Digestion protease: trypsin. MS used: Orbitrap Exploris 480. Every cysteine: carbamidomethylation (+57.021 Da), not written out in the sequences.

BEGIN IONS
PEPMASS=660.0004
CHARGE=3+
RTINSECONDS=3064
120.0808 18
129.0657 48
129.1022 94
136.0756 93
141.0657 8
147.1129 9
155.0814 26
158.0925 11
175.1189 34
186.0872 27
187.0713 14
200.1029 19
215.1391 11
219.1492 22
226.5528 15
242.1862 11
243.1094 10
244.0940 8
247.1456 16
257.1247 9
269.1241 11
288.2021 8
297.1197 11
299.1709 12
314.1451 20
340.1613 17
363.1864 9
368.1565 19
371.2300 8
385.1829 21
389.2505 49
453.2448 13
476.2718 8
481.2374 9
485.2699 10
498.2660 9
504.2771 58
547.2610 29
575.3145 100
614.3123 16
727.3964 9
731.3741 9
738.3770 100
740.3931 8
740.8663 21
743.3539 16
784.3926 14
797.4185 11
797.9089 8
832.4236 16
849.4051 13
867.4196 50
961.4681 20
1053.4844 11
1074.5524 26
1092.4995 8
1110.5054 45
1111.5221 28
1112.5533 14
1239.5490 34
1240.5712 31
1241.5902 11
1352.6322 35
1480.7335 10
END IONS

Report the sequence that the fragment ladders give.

The precursor appears at m/z 660.0004 with charge 3+; its neutral mass is 1976.979 Da.

y fragments, read from the C-terminus, starting with one water and one proton (19.018):
y1 175.1189: +156.1011 = R
y2 288.2021: +113.0832 = L/I
y3 389.2505: +101.0484 = T
y4 504.2771: +115.0266 = D
y5 575.3145: +71.0374 = A
y6 738.3770: +163.0625 = Y
y7 867.4196: +129.0426 = E
y? 1053.4844: +186.0648 = a gap that fits W, or A + D, or E + G (order open)
y? 1110.5054: +57.0210 = G
y? 1239.5490: +129.0436 = E
y? 1352.6322: +113.0832 = L/I
y? 1480.7335: +128.1013 = K
End of the y ladder to MH+: 497.25 = an open gap

The b series is read from the N-terminus and starts from a proton (1.007):
b? 129.0657: +128.0584 = a gap that fits Q, or A + G (order open)
b? 200.1029: +71.0372 = A
b? 314.1451: +114.0422 = N
b? 385.1829: +71.0378 = A
b? 498.2660: +113.0831 = L/I

These steps get as far as <gap 128.0584>ANALKLEG<gap 186.0648>EYADTLR, leaving the gaps open. Any L could be I.

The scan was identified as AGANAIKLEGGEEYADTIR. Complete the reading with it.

AG weighs 128.059, for the gap of 128.0584.
GE weighs 186.064, for the gap of 186.0648.
The whole peptide comes to 1976.980 Da, against 1976.979 measured.

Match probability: 99%
Peaks accounted for: 129.07 -> b2 | 136.08 -> immonium Y | 158.09 -> y1-NH3 | 175.12 -> y1 | 186.09 -> AN internal | 187.07 -> EG internal | 200.10 -> b3 | 215.14 -> TI internal | 242.19 -> IK internal | 243.11 -> GAN internal | 244.09 -> EGG internal | 257.12 -> ANA internal | 288.20 -> y2 | 297.12 -> b4-NH3 | 299.17 -> NAI internal | 314.15 -> b4 | 368.16 -> b5-NH3 | 371.23 -> KLE internal | 385.18 -> b5 | 389.25 -> y3 | 481.24 -> b6-NH3 | 498.27 -> b6 | 504.28 -> y4 | 575.31 -> y5 | 738.38 -> y6 | 740.87 -> y13^2 | 849.41 -> y7-H2O | 867.42 -> y7 | 1053.48 -> y9 | 1092.50 -> y10-H2O | 1110.51 -> y10 | 1239.55 -> y11 | 1352.63 -> y12 | 1480.73 -> y13